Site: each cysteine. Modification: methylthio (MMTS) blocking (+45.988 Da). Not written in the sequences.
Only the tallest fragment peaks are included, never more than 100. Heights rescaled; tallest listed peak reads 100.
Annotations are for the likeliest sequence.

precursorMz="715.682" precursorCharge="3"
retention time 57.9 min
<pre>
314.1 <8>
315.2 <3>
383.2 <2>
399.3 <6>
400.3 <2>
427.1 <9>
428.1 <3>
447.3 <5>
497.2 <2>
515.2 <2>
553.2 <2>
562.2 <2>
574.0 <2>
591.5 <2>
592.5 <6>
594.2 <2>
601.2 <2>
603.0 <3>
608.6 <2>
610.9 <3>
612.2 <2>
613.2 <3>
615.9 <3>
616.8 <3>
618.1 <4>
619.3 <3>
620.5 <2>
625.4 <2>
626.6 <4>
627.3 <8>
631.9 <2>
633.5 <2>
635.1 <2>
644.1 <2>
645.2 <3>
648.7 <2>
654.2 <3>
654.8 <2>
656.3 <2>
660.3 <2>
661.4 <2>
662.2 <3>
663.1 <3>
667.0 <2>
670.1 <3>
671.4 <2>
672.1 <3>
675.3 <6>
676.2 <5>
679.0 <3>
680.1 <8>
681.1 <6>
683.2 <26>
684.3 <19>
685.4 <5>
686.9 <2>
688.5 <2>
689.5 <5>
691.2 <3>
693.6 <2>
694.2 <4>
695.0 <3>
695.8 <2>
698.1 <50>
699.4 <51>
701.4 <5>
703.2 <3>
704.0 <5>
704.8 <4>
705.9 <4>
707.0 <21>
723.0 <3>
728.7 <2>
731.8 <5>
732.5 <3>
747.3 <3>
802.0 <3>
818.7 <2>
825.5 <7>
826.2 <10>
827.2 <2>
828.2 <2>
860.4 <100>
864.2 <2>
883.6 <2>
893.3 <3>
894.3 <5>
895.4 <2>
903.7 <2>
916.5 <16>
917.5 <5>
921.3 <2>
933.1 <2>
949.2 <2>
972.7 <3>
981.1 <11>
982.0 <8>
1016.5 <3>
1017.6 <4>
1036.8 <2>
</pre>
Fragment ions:
683.2,y5
893.3,y7
916.5,y15++
981.1,y16++
314.1,b3
427.1,b4
428.1,b4 isotope
Peptide matches:
1) LAEIPELHDSM[Oxidation]PLPYM[Oxidation]TR (95%)
Mods: oxidation on M11 and oxidation on M16 | Elemental formula: C94H149N23O30S2 | Intensity explained: 13% | Bonds covered: 5 of 17 | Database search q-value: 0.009 | Protein match: Acyl-coenzyme A oxidase acox-1.1 (acox-1.1, O62140) | Location: 51-68 | Measured neutral mass: 2144.024 Da | Order not fixed by the main ion series: L1-A2, P5-M11, P12-L13, P14-R18

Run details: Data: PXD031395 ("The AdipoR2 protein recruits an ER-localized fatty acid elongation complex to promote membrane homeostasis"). Organisms in this study: Caenorhabditis elegans and Homo sapiens. The sample: material: whole worms; genotype: HA::PAQR-2 (endogenous tag); extract: anti-HA immunoprecipitate; method: Orbitrap Fusion, CID ion trap. The proteins underwent trypsin digestion. The data were collected using CID fragmentation. Low-resolution MS/MS; allow 0.5 m/z on fragment masses.